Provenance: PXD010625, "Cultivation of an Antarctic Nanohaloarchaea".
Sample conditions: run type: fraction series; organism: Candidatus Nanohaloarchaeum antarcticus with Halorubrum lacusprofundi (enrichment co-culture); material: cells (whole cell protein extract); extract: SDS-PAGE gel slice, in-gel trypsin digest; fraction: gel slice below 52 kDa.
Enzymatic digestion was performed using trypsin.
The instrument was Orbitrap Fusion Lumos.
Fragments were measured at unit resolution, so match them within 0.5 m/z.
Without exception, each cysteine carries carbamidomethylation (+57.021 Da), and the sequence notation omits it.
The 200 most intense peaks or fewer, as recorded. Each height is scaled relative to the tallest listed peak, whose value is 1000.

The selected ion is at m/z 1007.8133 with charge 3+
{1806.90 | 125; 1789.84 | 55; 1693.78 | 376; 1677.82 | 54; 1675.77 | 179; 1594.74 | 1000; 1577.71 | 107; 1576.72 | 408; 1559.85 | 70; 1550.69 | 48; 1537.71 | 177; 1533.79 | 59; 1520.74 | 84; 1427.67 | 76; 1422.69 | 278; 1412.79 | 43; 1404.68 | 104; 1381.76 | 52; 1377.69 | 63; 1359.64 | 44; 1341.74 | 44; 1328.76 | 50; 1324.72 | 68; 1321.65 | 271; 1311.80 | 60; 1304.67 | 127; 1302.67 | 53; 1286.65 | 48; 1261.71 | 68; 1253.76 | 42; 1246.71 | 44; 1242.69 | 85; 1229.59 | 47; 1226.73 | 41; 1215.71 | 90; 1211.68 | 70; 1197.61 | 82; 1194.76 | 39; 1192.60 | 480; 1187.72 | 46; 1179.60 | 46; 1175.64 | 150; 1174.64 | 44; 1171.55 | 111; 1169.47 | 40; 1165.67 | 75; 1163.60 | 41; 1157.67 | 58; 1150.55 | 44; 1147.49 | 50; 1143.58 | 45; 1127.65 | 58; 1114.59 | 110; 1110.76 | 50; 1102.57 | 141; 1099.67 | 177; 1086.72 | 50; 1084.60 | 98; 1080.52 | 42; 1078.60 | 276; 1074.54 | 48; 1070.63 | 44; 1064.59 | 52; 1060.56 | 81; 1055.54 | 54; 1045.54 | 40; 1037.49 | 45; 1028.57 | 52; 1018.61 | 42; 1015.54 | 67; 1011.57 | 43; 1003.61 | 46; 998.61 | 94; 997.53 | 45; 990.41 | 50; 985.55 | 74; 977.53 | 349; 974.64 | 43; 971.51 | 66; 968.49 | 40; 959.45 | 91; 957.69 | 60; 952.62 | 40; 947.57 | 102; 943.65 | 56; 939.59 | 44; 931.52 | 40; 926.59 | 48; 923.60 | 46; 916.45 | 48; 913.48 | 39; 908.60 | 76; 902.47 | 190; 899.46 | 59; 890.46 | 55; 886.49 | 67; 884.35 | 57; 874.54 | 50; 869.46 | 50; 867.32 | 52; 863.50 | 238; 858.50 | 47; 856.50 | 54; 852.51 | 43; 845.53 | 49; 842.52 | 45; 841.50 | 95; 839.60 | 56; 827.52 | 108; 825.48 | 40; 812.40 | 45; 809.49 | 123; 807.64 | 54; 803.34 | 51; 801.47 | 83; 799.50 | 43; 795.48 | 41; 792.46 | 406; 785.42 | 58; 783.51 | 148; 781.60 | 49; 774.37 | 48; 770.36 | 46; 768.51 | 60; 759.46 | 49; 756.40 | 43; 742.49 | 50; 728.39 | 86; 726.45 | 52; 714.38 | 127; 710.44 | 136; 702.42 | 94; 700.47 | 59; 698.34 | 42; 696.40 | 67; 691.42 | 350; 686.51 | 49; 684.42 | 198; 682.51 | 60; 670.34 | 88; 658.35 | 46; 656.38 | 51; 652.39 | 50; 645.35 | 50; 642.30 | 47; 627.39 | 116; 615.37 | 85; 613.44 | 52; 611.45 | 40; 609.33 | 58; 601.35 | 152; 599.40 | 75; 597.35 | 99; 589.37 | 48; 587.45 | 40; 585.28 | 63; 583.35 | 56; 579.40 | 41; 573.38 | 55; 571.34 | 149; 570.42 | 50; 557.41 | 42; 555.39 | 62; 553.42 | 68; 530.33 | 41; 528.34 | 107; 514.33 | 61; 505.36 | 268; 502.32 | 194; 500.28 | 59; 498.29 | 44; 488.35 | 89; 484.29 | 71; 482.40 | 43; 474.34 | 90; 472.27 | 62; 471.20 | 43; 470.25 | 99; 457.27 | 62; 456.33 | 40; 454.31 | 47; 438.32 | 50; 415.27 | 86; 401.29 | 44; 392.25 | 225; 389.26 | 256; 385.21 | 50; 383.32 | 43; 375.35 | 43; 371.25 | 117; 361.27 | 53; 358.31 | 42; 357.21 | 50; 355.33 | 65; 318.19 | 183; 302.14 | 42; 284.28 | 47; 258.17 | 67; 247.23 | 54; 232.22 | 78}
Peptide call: MDAAIVTVGDELLVGDTENTNATWLCGR [99%]
Formula: C127H205N35O46S2
Calculated mass: 3020.4219 Da
Mass error: -1.3 ppm
Intensity explained: 48%
Bonds covered: 24 of 27
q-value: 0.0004
Residues the ladder does not order: M1-D2, D10-E11, G27-R28
Ions assigned: y14 1594.74, y10 1192.60, y14-H2O 1576.72, y6 792.46, y15 1693.78, y5 691.42, y8 977.53, y12 1422.69, y9 1078.60, y11 1321.65, y4 505.36, b4 389.26, y7 863.50, y3 392.25, b7-H2O 684.42, b5 502.32, b3 318.19, y13 1537.71, b6 601.35, y10-NH3 1175.64, b8-H2O 783.51, b11 1102.57, y11-NH3 1304.67, b14^2+ 714.38, y16 1806.90, b4-H2O 371.25, y14-H2O 13C 1577.71, y12-H2O 1404.68, b11-H2O 1084.60, b7 702.42, y8-H2O 959.45, b12 1215.71, a5 474.34, y4-NH3 488.35, y13-NH3 1520.74, b8 801.47, b12-H2O 1197.61, y9-H2O 1060.56, y2 232.22, b5-H2O 484.29, b6-H2O 583.35, b2 247.23, b13 1328.76, b9 858.50, y10-H2O 1174.64